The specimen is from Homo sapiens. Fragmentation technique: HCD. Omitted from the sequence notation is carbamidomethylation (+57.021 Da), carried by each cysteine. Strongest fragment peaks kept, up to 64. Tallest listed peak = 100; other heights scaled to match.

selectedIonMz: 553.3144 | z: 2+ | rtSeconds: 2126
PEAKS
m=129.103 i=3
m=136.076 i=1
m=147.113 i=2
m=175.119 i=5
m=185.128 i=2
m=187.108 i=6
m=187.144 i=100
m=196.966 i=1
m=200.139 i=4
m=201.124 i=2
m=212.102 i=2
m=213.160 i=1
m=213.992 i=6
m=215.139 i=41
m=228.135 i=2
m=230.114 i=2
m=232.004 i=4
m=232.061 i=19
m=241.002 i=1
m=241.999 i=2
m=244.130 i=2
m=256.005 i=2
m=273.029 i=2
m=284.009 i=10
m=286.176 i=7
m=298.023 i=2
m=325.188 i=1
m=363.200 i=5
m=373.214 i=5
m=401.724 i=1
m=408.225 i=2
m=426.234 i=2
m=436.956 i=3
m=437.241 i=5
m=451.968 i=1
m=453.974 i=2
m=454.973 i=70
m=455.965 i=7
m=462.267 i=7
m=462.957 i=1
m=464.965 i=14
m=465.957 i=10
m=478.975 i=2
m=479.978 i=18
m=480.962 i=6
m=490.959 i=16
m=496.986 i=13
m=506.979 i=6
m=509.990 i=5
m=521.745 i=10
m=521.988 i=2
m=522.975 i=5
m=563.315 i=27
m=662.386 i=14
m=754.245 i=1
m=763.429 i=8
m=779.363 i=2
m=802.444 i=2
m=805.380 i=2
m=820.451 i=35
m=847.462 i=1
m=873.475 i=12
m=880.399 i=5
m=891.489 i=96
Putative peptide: TLAGTVTVTSR
P(correct): 0.99
Share of listed intensity explained: 58%
Observed mass: 1104.614 Da
Order taken from the database: T1-L2, T9-S10
Interpreted peaks: a2 187.14, y9 891.49, b2 215.14, y8 820.45, y5 563.32, y6 662.39, y9-H2O 873.48, y7 763.43, b3 286.18, y4 462.27, y1 175.12, y9-H2O 2+ 437.24, y3 363.20, y7-H2O 2+ 373.21, y8-H2O 802.44, b5-H2O 426.23, internal-LA 185.13, internal-AGT-H2O 212.10, internal-TV 201.12, internal-AGT 230.11, y8-H2O 2+ 401.72, b4-H2O 325.19